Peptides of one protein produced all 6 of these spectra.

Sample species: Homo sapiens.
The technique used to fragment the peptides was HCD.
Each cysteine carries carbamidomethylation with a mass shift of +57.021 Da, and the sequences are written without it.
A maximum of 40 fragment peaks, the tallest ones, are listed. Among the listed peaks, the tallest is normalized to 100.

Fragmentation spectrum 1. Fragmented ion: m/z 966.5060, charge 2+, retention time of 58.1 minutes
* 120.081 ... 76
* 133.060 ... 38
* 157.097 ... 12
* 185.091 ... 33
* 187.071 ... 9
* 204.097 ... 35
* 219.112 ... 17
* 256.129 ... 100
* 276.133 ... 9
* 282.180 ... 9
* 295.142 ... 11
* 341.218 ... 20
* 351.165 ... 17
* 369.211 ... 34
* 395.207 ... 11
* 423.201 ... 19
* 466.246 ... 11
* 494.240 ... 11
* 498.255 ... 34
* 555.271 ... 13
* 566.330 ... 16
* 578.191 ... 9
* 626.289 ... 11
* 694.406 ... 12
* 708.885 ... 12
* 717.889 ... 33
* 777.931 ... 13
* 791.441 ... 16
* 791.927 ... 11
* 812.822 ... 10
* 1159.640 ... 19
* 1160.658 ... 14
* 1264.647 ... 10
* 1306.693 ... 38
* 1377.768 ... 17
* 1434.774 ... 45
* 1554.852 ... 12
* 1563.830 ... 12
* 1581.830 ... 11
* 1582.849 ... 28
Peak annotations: 133.06 is y1, 204.10 is y2, 351.17 is y3, 626.29 is y6, 1264.65 is y11, 185.09 is b2, 256.13 is b3, 369.21 is b4, 498.26 is b5, 555.27 is b6, 1159.64 is b11, 1306.69 is b12, 1434.77 is b14, 717.89 is b14++, 1581.83 is b15, 187.07 is y2-NH3, 708.89 is b14-H2O++, 1563.83 is b15-H2O, 157.10 is a2, 341.22 is a4, 219.11 is int FA, 276.13 is int FAG, 282.18 is int PAI, 295.14 is int FF, 423.20 is int FAGF, 120.08 is imm. F
Best hit: SPAIEGILQHIFAGFFAN, probability 99%

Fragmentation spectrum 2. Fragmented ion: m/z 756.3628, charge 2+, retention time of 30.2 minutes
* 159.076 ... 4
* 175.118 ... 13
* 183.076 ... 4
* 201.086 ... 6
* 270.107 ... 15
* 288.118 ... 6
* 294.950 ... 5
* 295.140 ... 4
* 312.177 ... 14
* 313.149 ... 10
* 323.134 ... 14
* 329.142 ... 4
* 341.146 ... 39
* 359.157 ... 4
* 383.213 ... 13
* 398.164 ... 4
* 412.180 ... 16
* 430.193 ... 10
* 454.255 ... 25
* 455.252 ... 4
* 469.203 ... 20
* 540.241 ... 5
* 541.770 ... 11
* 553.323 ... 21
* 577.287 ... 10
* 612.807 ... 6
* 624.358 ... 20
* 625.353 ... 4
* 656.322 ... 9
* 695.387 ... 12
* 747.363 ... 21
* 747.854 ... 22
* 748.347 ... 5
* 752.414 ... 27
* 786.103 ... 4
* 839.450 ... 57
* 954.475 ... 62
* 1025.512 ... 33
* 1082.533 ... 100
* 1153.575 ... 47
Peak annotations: 175.12 is y1, 312.18 is y2, 383.21 is y3, 454.26 is y4, 553.32 is y5, 624.36 is y6, 695.39 is y7, 752.41 is y8, 839.45 is y9, 954.48 is y10, 1025.51 is y11, 1082.53 is y12, 541.77 is y12++, 1153.58 is y13, 577.29 is y13++, 612.81 is y14++, 656.32 is y15++, 201.09 is b2, 288.12 is b3, 359.16 is b4, 430.19 is b5, 183.08 is b2-H2O, 270.11 is b3-H2O, 341.15 is b4-H2O, 412.18 is b5-H2O, 469.20 is b6-H2O, 540.24 is b7-H2O, 747.36 is prec-H2O++, 747.85 is prec-NH3++, 159.08 is int AS
Best hit: EASAAGADSGAAVAAHR, probability 99%

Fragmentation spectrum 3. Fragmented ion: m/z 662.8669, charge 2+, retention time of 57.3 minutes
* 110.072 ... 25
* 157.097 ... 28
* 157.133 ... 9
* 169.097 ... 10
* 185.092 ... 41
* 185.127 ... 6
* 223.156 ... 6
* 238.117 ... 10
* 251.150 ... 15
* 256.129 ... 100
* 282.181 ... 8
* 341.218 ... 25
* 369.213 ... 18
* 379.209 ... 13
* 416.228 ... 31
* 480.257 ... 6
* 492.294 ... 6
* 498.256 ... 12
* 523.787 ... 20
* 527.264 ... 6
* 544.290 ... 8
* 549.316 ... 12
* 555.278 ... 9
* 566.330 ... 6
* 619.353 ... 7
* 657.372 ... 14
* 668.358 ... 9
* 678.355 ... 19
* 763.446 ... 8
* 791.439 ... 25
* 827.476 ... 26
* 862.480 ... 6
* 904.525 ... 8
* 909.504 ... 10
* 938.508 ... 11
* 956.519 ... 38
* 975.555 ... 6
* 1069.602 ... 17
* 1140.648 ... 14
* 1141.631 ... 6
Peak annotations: 416.23 is y3, 544.29 is y4, 657.37 is y5, 827.48 is y7, 956.52 is y8, 1069.60 is y9, 1140.65 is y10, 619.35 is y11++, 185.09 is b2, 256.13 is b3, 369.21 is b4, 498.26 is b5, 555.28 is b6, 668.36 is b7, 909.50 is b9, 523.79 is b10++, 527.26 is y4-NH3, 938.51 is y8-H2O, 238.12 is b3-H2O, 1141.63 is b11-H2O, 157.10 is a2, 341.22 is a4, 157.13 is int AI-CO, 169.10 is int PA, 185.13 is int AI, 223.16 is int HI-CO, 251.15 is int HI, 282.18 is int PAI, 379.21 is int LQH, 492.29 is int ILQH, 110.07 is imm. H
Best hit: SPAIEGILQHIF, probability 99%

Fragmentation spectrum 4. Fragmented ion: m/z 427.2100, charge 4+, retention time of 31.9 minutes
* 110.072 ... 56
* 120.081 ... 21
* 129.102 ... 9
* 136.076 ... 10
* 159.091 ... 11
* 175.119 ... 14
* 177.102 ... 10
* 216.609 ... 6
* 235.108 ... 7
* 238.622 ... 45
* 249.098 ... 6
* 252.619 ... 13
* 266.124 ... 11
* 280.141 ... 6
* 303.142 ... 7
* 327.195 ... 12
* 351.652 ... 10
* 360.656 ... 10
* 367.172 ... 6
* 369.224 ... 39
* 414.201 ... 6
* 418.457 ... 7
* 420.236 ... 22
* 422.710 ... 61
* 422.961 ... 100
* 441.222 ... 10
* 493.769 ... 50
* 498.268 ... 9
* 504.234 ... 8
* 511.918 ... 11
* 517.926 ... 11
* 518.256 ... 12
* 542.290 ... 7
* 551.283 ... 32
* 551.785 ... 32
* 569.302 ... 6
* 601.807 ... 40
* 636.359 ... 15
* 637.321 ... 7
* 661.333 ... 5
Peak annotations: 175.12 is y1, 369.22 is y3, 327.20 is y6++, 420.24 is y7++, 493.77 is y8++, 551.28 is y9++, 601.81 is y10++, 266.12 is b2, 367.17 is b3, 504.23 is b4, 252.62 is b4++, 303.14 is b5++, 360.66 is b6++, 636.36 is y6-NH3, 661.33 is y11-H2O++, 249.10 is b2-NH3, 351.65 is b6-H2O++, 422.71 is prec-H2O++++, 422.96 is prec-NH3++++, 110.07 is imm. H, 120.08 is imm. F, 159.09 is imm. W, 551.79 is y9++ M+1
Best hit: HQTHTDFWGARPPR, probability 90%

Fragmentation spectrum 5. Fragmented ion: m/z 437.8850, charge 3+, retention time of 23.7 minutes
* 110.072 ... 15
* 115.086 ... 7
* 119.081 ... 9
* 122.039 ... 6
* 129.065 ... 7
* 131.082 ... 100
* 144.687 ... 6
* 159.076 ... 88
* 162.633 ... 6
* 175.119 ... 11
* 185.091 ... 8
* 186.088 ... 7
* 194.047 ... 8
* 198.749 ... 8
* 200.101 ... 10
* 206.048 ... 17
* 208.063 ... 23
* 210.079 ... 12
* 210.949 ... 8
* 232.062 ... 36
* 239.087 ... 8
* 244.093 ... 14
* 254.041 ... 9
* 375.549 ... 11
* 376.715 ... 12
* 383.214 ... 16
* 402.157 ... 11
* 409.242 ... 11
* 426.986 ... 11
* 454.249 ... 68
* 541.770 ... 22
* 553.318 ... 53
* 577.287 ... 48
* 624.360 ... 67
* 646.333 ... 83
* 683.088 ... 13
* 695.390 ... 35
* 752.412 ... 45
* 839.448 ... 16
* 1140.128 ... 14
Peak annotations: 175.12 is y1, 383.21 is y3, 454.25 is y4, 553.32 is y5, 624.36 is y6, 695.39 is y7, 752.41 is y8, 376.72 is y8++, 839.45 is y9, 541.77 is y12++, 577.29 is y13++, 159.08 is b2, 131.08 is a2, 129.07 is int AG, 200.10 is int AAG, 244.09 is int GAD, 110.07 is imm. H
Best hit: SAAGADSGAAVAAHR, probability 99%

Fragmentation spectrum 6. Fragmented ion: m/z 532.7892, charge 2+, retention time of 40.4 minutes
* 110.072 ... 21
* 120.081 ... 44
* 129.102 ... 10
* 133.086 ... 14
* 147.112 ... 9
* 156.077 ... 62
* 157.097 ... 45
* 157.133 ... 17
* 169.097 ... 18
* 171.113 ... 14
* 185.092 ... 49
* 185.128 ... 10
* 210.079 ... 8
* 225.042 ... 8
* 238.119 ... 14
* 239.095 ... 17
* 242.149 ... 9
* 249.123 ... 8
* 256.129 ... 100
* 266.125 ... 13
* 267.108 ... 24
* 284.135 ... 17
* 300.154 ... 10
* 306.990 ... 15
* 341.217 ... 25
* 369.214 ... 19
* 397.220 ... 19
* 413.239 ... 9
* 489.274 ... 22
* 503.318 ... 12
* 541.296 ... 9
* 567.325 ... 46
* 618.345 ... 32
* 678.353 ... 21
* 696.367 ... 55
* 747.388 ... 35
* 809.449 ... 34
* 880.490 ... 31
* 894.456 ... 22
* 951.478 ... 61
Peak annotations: 156.08 is y1, 284.14 is y2, 397.22 is y3, 567.33 is y5, 696.37 is y6, 809.45 is y7, 880.49 is y8, 489.27 is y9++, 185.09 is b2, 256.13 is b3, 369.21 is b4, 266.13 is y2-H2O, 267.11 is y2-NH3, 678.35 is y6-H2O, 238.12 is b3-H2O, 157.10 is a2, 341.22 is a4, 157.13 is int AI-CO, 169.10 is int PA, 171.11 is int GI, 185.13 is int AI, 242.15 is int LQ, 300.15 is int IEG, 413.24 is int IEGI, 110.07 is imm. H
Best hit: SPAIEGILQH, probability 99%

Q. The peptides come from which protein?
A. E3 ubiquitin-protein ligase RNF115 (RNF115, Q9Y4L5).

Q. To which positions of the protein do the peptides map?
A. EASAAGADSGAAVAAHR (3-19), SAAGADSGAAVAAHR (5-19), HQTHTDFWGARPPR (107-120), SPAIEGILQH (138-147), SPAIEGILQHIF (138-149), SPAIEGILQHIFAGFFAN (138-155).

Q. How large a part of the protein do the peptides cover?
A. Of 304 residues, they cover 49 (16%).